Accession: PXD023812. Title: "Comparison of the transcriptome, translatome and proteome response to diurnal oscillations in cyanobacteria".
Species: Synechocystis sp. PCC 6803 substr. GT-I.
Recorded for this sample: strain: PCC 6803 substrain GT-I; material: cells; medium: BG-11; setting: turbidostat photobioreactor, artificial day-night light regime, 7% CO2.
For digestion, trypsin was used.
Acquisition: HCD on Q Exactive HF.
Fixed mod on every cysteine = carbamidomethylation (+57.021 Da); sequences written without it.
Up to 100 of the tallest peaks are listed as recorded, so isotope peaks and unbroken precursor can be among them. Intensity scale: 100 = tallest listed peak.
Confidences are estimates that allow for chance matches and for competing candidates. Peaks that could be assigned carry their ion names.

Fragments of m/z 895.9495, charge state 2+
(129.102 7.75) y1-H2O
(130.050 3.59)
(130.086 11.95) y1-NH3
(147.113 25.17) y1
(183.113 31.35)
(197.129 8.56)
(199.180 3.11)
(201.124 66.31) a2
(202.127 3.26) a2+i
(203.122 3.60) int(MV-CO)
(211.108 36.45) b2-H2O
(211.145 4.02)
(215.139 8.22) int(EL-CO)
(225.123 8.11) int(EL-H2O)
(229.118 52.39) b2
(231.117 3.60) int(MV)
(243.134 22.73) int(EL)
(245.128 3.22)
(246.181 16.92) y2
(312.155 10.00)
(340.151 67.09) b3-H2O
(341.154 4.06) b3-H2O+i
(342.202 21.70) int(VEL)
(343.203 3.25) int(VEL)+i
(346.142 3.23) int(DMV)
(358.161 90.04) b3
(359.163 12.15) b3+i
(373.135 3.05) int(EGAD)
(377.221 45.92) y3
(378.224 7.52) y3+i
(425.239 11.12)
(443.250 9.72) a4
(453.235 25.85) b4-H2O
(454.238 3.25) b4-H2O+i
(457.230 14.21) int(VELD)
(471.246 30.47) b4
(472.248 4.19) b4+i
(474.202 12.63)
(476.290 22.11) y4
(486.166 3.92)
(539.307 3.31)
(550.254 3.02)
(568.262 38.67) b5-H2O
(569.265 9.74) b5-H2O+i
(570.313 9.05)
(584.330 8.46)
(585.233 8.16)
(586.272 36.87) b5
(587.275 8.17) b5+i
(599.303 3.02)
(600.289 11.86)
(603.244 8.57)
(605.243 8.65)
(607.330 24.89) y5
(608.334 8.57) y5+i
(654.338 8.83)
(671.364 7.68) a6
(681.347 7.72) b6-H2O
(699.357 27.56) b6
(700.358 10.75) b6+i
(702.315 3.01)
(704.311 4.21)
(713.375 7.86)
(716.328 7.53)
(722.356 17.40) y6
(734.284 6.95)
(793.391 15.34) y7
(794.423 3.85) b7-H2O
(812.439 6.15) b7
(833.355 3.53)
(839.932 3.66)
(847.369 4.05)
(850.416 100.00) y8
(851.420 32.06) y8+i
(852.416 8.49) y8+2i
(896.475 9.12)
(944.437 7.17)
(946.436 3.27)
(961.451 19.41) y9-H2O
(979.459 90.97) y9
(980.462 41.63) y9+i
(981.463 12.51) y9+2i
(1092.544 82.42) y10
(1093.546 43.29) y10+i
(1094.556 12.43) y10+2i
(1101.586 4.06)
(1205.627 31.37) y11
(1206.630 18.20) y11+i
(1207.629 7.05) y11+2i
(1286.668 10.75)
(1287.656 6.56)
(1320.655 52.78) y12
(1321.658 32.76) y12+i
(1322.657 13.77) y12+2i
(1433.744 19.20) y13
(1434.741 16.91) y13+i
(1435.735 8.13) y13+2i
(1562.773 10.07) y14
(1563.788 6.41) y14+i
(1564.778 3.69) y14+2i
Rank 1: EVELDLLEGADMVMVK [0.99]
Error: +0.2 ppm
Bond coverage: 14 of 15
Organism: Synechocystis sp.